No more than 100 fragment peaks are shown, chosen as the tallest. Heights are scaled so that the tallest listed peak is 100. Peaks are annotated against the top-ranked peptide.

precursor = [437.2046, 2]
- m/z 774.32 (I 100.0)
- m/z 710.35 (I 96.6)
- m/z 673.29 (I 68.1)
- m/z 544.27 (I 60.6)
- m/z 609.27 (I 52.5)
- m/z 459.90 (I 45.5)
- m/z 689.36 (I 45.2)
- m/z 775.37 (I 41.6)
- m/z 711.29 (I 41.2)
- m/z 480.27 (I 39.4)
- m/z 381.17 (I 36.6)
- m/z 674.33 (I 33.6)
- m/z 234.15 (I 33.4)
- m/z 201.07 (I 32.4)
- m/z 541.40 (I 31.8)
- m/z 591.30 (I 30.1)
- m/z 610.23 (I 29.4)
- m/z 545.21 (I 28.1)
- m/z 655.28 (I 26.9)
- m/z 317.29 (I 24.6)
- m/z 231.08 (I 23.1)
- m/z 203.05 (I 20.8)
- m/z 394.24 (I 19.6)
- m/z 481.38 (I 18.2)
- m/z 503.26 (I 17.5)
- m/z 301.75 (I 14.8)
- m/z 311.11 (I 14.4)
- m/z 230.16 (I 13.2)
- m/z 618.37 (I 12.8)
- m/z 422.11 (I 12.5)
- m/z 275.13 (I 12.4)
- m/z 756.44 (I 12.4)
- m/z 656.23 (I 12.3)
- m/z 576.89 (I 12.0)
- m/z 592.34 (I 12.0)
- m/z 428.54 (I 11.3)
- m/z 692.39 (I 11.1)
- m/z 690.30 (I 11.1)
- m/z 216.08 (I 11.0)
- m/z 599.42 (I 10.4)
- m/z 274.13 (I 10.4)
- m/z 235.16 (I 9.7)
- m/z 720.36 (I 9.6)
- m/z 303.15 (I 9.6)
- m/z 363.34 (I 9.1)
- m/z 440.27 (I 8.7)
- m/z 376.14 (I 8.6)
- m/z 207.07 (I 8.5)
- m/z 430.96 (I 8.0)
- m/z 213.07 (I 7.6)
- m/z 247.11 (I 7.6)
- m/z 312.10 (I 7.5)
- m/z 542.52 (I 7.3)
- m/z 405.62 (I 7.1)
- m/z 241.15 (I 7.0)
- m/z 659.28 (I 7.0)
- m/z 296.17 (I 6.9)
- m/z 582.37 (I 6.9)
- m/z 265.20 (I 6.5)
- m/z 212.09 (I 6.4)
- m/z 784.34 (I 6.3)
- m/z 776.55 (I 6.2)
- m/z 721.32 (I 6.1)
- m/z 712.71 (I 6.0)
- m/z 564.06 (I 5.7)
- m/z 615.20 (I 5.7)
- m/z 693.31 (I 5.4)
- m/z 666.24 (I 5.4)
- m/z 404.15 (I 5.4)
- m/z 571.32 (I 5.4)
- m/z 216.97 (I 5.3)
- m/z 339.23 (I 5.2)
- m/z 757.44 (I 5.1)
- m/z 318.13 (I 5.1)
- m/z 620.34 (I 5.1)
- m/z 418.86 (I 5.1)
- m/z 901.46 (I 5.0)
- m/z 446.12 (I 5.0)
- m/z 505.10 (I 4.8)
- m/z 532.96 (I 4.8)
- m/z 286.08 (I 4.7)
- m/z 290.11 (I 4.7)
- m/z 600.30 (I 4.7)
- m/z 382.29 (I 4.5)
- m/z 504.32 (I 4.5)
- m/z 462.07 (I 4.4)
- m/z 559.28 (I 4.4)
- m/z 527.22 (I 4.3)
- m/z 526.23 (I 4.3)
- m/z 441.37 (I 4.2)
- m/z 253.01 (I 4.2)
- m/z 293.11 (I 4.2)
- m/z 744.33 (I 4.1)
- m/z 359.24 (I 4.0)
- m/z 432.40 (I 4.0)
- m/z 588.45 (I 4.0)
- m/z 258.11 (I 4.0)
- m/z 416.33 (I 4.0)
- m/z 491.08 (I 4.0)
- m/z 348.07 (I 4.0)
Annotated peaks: {"234.15": "y2", "381.17": "y3", "544.27": "y4", "673.29": "y5", "774.32": "y6", "201.07": "b2", "216.08": "y2-H2O", "526.23": "y4-H2O", "527.22": "y4-NH3", "655.28": "y5-H2O", "382.29": "y3 M+1", "545.21": "y4 M+1", "674.33": "y5 M+1", "775.37": "y6 M+1"}
Ranking:
* VTEYM(ox)SK: 99%
Modified residues: oxidation on M5
Molecular formula: C37H60N8O14S
Cleavages seen: 5 of 6
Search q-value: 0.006

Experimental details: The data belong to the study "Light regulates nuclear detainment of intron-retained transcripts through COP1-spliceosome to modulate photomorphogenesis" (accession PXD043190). Sampled organism(s): Arabidopsis thaliana. Sample details: genotype: DCS6 overexpression (YFP tag); treatment: immunoprecipitation bait DCS6 (YFP tag). Protein digestion was performed with trypsin. How were the spectra acquired? On Orbitrap Fusion, using HCD. Fragment masses are of low resolution, good to about 0.5 m/z.